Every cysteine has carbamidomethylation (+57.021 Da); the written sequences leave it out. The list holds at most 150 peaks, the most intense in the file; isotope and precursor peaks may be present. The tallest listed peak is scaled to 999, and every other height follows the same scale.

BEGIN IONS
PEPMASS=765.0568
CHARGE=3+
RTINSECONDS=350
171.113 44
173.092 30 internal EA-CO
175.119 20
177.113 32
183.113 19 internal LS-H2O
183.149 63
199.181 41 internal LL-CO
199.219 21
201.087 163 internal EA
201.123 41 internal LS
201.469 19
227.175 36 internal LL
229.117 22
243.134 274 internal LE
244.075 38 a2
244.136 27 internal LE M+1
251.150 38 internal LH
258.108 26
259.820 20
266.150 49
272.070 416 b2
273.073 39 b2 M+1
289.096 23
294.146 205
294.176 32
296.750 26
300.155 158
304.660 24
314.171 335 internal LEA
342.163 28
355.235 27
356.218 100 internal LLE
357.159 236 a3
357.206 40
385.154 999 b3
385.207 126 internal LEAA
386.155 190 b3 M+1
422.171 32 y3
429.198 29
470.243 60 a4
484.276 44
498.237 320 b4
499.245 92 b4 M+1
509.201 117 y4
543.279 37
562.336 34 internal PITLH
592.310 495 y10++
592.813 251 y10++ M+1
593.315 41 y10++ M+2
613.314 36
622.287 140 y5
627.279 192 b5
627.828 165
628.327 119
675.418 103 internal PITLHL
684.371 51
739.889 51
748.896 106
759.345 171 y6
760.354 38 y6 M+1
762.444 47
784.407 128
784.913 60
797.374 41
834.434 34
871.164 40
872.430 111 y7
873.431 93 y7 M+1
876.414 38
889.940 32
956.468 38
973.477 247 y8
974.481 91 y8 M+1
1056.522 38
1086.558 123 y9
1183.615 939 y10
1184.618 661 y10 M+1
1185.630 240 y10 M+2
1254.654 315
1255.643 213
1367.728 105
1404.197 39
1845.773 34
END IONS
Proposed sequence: [-17.0265]-QCLLEAAELVPITLHLSCDK
Confidence: 99%
Modifications: cyclisation to pyroglutamate on the N-terminus | Theoretical neutral mass: 2292.1494 Da | Matched intensity: 74% | Neutral mass: 2292.149 Da

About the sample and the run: Conditions of this sample: organism: Helicobacter pylori. Cleaved with trypsin.